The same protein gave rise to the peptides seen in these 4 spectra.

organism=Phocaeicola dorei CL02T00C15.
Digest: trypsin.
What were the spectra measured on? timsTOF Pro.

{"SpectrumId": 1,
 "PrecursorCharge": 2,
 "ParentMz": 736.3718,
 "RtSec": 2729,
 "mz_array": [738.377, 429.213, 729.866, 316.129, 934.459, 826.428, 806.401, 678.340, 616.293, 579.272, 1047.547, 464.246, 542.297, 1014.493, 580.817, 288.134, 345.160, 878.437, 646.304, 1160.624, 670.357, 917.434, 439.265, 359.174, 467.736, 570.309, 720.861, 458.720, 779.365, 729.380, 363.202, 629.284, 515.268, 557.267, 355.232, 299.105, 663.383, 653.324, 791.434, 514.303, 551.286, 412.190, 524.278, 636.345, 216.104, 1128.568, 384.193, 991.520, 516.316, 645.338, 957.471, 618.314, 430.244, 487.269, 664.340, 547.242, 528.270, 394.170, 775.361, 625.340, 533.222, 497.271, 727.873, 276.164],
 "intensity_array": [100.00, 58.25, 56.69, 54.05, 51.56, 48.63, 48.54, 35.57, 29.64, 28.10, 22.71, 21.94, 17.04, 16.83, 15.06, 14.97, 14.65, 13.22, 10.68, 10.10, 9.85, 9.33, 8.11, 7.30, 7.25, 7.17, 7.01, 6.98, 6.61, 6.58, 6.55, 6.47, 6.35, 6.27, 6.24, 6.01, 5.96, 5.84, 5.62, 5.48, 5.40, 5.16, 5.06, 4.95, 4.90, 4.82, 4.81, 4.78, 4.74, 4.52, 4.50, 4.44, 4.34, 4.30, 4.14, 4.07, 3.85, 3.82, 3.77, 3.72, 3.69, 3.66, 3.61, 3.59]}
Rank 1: VNMLGMPLPNEEK (99%)
Peaks accounted for:
b3	345.16
a5	487.27
b5	515.27
y5	616.29
a6	618.31
b6-NH3	629.28
b6	646.30
y6	729.38
y7	826.43
y8	957.47
y9	1014.49

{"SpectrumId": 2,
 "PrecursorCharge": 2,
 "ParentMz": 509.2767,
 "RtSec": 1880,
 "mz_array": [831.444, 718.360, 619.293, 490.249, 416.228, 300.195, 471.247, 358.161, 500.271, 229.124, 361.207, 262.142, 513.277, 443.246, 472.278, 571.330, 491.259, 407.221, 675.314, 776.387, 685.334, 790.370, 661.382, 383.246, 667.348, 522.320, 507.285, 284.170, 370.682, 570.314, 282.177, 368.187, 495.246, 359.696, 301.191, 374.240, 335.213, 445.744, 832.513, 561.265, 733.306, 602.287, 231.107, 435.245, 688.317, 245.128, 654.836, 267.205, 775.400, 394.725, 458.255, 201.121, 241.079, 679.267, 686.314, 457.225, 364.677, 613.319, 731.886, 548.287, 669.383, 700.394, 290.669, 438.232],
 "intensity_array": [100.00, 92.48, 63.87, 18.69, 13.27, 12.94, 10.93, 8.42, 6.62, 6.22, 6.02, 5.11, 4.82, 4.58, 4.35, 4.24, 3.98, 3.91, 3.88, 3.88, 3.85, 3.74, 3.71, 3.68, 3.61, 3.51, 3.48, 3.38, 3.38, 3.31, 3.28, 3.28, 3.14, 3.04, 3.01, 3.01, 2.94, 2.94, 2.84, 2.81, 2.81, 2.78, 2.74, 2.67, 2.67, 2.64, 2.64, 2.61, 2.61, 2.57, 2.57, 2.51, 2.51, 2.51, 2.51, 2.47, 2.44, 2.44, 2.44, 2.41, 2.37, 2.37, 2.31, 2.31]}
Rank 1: SVLVEEVDK (99%)
Peaks accounted for:
y2	262.14
b3-H2O	282.18
b3	300.20
internal VEE	358.16
y3	361.21
y7-H2O²⁺	407.22
y7²⁺	416.23
internal VEEV	457.23
internal LVEE	471.25
y4	490.25
prec-H2O²⁺	500.27
y5	619.29
y6	718.36
y7	831.44

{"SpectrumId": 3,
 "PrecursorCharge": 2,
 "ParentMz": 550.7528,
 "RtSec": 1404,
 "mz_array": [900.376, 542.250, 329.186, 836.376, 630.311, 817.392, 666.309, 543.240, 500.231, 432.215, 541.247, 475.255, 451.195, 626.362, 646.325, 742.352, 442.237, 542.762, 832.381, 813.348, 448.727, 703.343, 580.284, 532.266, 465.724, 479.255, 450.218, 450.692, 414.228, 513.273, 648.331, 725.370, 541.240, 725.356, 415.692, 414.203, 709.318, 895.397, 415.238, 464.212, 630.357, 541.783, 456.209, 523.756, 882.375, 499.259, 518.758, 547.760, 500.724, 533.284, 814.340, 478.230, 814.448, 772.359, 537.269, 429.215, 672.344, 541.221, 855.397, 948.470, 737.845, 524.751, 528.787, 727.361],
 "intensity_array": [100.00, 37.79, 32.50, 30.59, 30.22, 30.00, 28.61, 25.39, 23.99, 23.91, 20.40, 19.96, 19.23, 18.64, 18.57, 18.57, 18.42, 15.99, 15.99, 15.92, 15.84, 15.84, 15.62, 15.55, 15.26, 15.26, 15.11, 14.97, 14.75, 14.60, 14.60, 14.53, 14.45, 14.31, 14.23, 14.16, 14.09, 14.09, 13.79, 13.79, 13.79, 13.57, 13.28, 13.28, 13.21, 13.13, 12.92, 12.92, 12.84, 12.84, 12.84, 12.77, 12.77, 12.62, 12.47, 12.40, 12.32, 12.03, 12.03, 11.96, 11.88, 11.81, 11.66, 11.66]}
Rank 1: TVSM[+15.9949]EEFNK (99%)
Peaks accounted for:
y7²⁺	450.69
y8²⁺	500.23
y4	537.27
y5	666.31
y6	813.35
y7-CH4SO	836.38
y7-H2O	882.38
y7	900.38

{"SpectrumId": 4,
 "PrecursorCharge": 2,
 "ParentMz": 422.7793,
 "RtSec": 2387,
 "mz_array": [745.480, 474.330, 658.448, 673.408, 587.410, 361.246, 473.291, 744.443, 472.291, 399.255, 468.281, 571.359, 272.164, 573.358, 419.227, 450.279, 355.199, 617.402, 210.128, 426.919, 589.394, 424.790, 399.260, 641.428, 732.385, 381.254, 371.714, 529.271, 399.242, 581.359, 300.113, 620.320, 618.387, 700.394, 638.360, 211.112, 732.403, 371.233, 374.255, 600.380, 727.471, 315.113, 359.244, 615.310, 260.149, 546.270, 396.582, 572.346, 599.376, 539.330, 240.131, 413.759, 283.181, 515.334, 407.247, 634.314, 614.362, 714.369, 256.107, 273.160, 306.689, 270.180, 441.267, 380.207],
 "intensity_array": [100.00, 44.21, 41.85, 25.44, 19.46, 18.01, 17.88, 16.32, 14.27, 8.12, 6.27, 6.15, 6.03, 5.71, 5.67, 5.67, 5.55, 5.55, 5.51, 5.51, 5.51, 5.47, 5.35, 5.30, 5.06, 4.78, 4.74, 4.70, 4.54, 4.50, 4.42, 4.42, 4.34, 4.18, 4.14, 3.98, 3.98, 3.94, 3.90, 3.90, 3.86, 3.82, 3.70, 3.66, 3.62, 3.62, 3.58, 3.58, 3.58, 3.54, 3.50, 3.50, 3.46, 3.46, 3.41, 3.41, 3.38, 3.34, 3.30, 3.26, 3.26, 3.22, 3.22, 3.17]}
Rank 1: VSALLTLK (99%)
Peaks accounted for:
b3-H2O	240.13
y3	361.25
b4	371.23
internal ALLT	399.26
y4	474.33
y5	587.41
y6-NH3	641.43
y6	658.45
y7-H2O	727.47
y7	745.48

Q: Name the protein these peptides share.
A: Trigger factor (tig, A0A5C6KD54).

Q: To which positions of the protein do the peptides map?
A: VSALLTLK (11-18), SVLVEEVDK (61-69), VNMLGMPLPNEEK (84-96), TVSMEEFNK (440-448).

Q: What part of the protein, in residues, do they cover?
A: 39 out of 451 residues (9%).